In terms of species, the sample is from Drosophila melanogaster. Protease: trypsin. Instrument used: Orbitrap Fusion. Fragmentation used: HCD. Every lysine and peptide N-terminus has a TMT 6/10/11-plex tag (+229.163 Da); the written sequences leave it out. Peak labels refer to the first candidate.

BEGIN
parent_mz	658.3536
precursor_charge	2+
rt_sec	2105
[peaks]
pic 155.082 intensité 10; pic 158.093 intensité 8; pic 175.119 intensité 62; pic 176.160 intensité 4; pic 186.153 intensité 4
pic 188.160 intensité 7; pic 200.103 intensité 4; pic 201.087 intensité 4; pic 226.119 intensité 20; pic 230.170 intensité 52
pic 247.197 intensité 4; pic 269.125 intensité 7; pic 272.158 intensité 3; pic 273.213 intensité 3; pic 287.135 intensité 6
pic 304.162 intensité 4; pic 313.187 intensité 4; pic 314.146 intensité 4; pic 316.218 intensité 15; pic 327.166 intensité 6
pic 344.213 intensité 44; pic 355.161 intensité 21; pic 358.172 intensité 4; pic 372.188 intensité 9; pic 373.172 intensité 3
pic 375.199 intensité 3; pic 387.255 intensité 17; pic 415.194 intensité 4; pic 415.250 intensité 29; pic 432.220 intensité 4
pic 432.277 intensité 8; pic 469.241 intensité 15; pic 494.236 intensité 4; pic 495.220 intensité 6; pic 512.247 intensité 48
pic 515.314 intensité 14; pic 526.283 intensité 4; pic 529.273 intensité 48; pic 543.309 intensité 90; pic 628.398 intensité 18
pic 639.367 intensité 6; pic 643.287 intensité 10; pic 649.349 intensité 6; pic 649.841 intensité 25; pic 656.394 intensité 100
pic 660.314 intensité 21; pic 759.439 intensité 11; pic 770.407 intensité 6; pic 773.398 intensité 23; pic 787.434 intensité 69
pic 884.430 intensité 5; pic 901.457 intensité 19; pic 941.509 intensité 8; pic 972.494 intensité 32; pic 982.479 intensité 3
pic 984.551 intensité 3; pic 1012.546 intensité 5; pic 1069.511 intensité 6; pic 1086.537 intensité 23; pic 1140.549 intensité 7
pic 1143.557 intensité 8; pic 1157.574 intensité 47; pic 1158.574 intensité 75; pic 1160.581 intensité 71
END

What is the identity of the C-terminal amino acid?
Arginine, symbol R.

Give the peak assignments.
- y1 +R, 175.119
- y2 +E, 304.162
- y3 +A, 375.199
- y4 +G, 432.220
- y5 +P, 529.273
- y6 +M, 660.314
- y7 +L, 773.398
- y8 +Q, 901.457
- y9 +A, 972.494
- b1 +N, 344.213
- b2 +A, 415.250
- b3 +Q, 543.309
- b4 +L, 656.394
- b5 +M, 787.434
- b7 +PG, 941.509
- b8 +A, 1012.546
- y1-17, 158.093
- y2-17, 287.135
- y3-17, 358.172
- y4-17, 415.194
- y5-17, 512.247
- y6-17, 643.287
- y8-17, 884.430
- b3-17, 526.283
- b4-17, 639.367
- b5-17, 770.407
- a1, 316.218
- a2, 387.255
- a3, 515.314
- a4, 628.398
- a5, 759.439
- a8, 984.551
- parent-18(2+), 649.349
- parent-17(2+), 649.841
- int PG, 155.082
- int AQ, 200.103
- int AE, 201.087
- int PGA, 226.119
- int AQL, 313.187
- int PGAE, 355.161
- whole tag, 230.170

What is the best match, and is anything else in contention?
NAQLMPGAER [firm, 99%]